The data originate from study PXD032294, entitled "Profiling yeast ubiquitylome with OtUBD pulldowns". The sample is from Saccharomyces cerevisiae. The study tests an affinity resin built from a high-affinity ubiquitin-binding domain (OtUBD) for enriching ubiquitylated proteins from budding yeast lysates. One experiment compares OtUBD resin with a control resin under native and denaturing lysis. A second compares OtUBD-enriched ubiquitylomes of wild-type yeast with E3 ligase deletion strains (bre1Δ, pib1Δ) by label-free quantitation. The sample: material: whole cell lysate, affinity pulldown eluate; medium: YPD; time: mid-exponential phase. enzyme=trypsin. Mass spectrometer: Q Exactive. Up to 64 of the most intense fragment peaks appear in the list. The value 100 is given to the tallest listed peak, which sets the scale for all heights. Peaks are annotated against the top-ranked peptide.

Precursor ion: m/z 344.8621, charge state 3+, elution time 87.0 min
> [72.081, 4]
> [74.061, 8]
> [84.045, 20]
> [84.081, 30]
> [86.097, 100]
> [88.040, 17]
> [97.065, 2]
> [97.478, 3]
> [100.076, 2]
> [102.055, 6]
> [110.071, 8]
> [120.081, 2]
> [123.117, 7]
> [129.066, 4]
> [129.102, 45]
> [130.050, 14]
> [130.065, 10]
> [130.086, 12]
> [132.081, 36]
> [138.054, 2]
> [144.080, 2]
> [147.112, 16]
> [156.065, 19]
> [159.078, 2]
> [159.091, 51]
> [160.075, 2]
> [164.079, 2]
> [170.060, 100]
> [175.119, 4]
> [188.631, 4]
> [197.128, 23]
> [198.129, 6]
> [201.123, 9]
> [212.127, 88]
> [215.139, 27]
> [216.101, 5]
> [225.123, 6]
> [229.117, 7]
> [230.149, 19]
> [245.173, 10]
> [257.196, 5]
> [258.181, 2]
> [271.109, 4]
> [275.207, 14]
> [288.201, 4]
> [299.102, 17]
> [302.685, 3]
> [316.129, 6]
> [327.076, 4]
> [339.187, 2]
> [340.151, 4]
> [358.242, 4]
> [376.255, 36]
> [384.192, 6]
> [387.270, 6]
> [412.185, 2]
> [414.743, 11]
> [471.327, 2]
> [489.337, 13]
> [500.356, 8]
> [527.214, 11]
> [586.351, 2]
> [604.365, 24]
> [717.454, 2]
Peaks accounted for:
147.112,y1
74.061,y1 2+
275.207,y2
376.255,y3
188.631,y3 2+
489.337,y4
245.173,y4 2+
604.365,y5
302.685,y5 2+
717.454,y6
316.129,b2
129.102,y1-H2O
130.086,y1-NH3
257.196,y2-H2O
258.181,y2-NH3
358.242,y3-H2O
471.327,y4-H2O
586.351,y5-H2O
414.743,y7-H2O 2+
339.187,precursor-NH3 3+
84.045,imm. E-H2O
84.081,imm. K-NH3
86.097,imm. L/I
88.040,imm. D
102.055,imm. E
159.091,imm. W
Best candidate: WEIDLTKK
Confidence: confident, 99%
Competing matches: -
PTMs: none | Molecular formula: C48H77N11O14 | Precursor error: -0.7 ppm | Organism: Saccharomyces cerevisiae